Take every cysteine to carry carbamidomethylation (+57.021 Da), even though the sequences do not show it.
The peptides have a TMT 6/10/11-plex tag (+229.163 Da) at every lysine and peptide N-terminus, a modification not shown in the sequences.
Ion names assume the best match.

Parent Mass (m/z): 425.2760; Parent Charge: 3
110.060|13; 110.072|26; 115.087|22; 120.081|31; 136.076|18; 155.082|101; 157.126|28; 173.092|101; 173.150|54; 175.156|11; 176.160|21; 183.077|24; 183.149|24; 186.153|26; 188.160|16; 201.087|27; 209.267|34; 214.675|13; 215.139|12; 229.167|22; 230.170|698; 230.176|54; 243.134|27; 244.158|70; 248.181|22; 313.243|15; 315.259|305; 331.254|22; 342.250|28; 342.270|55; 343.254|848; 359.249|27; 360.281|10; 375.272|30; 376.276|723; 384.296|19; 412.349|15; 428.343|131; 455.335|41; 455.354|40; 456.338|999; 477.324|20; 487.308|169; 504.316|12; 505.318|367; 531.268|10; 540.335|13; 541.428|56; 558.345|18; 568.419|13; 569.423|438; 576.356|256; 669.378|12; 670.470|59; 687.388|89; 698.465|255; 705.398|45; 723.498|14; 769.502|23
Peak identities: {"y1": 376.276, "y2": 505.318, "y3": 576.356, "y4": 705.398, "b1": 343.254, "b2": 456.338, "b3": 569.423, "b4": 698.465, "b5": 769.502, "y1-17": 359.249, "y2-18": 487.308, "y2-18^2+": 244.158, "y3-18": 558.345, "y4-18": 687.388, "a1": 315.259, "a2": 428.343, "a3": 541.428, "a4": 670.470, "int(EA-28)": 173.092, "int(EA-18)": 183.077, "int(EA)": 201.087, "int(LE-28)": 215.139, "int(LE)": 243.134, "cleaved tag": 230.170}
Candidate sequences:
* LLLEAEK (medium, 70%)
* IILEAEK (very low, 25%)
Mass alone cannot separate the I and L versions.

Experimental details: The sample analysed here came from Homo sapiens. Protease used: trypsin. Setup: Q Exactive HF, HCD.